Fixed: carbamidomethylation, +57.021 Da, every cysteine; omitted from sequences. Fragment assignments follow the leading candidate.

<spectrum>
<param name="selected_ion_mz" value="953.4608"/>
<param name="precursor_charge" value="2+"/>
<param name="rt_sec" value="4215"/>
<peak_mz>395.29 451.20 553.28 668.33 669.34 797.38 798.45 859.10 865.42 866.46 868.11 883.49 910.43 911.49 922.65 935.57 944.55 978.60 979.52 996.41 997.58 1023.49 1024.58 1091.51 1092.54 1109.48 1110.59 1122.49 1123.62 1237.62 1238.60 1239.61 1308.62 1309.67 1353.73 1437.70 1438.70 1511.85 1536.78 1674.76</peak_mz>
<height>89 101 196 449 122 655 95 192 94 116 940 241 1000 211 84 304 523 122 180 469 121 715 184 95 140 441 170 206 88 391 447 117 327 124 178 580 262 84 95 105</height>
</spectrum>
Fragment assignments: y3 (395.29), y5 (553.28), y6 (668.33), y7 (797.38), y8 (910.43), y9 (1023.49), y10 (1122.49), y11 (1237.62), y12 (1308.62), y13 (1437.70), y14 (1536.78), y16 2+ (868.11), b7 (669.34), b9 (883.49), b10 (996.41), b11 (1109.48), b12 (1238.60), b13 (1353.73), b15 (1511.85), b16 (1674.76), y16-H2O 2+ (859.10), b5-H2O (451.20), b9-H2O (865.42), b9-NH3 (866.46), b10-H2O (978.60), b10-NH3 (979.52), b11-H2O (1091.51), b11-NH3 (1092.54), prec-H2O 2+ (944.55), y7 M+1 (798.45), y8 M+1 (911.49), b10 M+1 (997.58), y9 M+1 (1024.58), b11 M+1 (1110.59), y10 M+1 (1123.62), b12 M+1 (1239.61), y12 M+1 (1309.67), y13 M+1 (1438.70)
Candidate sequences:
1) GNPTVEADVILEDGTYGR [0.99]
Mods: none; Backbone bonds with an ion: 13 of 17; From protein: Enolase (eno, O51312); Species: Borreliella burgdorferi; Order taken from the database: G1-N2, P3-T4, G14-T15, G17-R18

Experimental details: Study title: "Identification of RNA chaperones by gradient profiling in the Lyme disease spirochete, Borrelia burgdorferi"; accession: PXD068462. The sample material stems from Borreliella burgdorferi. Gradient profiling of Borrelia burgdorferi lysate on a glycerol gradient to find RNA-binding proteins that co-sediment with small RNAs and nascent mRNAs. Proteins in each gradient fraction of one lysate were identified by label-free LC-MS/MS; candidate proteins were then tested for RNA chaperone activity in vitro. Cell lysate separated on 10-40% glycerol gradient into 20 fractions; filter-aided SDS/urea digestion with trypsin, C18 desalting; nanoAcquity BEH C18 nanoLC, LTQ Orbitrap Velos, top-10 data-dependent CID, label-free. Sample conditions: run type: fraction series; strain: B31-5A4; material: cell lysate; medium: BSK-II medium; extract: glycerol gradient 10-40% fraction; fraction: fraction 4. The protease used was trypsin. Acquisition: CID on LTQ Orbitrap Velos. The fragment scans are low resolution (about ±0.5 m/z).